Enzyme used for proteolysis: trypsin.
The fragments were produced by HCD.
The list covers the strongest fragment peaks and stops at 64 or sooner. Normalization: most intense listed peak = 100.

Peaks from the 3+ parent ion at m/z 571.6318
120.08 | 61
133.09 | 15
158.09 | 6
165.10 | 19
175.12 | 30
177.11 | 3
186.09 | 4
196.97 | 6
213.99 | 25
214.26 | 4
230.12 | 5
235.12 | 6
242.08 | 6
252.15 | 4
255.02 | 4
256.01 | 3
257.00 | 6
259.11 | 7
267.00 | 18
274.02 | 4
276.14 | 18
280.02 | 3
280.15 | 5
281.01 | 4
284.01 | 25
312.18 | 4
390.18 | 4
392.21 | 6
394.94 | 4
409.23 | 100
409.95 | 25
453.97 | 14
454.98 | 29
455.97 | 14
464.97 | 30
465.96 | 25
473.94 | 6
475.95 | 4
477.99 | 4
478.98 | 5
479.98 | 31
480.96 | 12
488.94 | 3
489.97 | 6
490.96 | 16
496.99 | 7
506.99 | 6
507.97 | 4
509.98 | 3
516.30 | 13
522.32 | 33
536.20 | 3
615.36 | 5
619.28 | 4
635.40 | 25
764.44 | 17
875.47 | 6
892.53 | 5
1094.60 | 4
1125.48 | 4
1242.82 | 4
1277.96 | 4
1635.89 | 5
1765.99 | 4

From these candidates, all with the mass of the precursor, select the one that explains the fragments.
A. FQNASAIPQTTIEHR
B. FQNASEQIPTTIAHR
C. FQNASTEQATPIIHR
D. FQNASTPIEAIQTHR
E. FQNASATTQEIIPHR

Answer: E
Looking at matched b and y ions, we get 6 for A, 4 for B, 5 for C, 4 for D and 10 for E.

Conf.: near certain, 99%
Explained peaks: 175.12 y1 | 312.18 y2 | 409.23 y3 | 522.32 y4 | 635.40 y5 | 764.44 y6 | 1094.60 y9 | 276.14 b2 | 390.18 b3 | 619.28 b6 | 158.09 y1-NH3 | 392.21 y3-NH3 | 875.47 y7-NH3 | 259.11 b2-NH3 | 186.09 internal NA | 230.12 internal TQ | 235.12 internal PH | 120.08 imm F